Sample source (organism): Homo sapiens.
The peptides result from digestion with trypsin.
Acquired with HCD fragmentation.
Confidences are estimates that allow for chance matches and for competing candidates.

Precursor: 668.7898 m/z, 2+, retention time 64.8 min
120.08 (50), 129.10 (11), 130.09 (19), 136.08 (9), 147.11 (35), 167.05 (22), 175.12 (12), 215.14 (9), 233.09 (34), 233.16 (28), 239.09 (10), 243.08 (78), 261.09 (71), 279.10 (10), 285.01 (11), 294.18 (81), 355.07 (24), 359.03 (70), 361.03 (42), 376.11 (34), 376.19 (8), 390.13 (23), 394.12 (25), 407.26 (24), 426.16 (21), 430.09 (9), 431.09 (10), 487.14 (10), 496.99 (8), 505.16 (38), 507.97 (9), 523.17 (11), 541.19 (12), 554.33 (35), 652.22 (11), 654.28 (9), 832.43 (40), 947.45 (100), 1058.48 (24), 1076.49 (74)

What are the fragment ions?
y1 +K (147.11), y2 +F (294.18), y3 +L (407.26), y4 +F (554.33), y6 +YD (832.43), y7 +D (947.45), y8 +E (1076.49), b2 +[Acetyl]-SM (261.09), b3 +E (390.13), b4 +D (505.16), y1-H2O (129.10), y1-NH3 (130.09), y8-H2O (1058.48), b2-H2O (243.08), b4-H2O (487.14), a2 (233.09), DY internal (279.10), MED internal (376.11), DFL internal (376.19), DYD internal (394.12), YDF internal (426.16), EDYD internal (523.17), DYDF internal (541.19), imm(F) (120.08), imm(Y) (136.08)

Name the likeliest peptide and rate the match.
[Acetyl]-SMEDYDFLFK, very strong, 99%

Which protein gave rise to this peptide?
Ras-related protein Rab-30 (RAB30, Q15771), residues 2 to 11.

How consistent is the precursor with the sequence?
Theory gives m/z 668.7919; the error is then -3.2 ppm.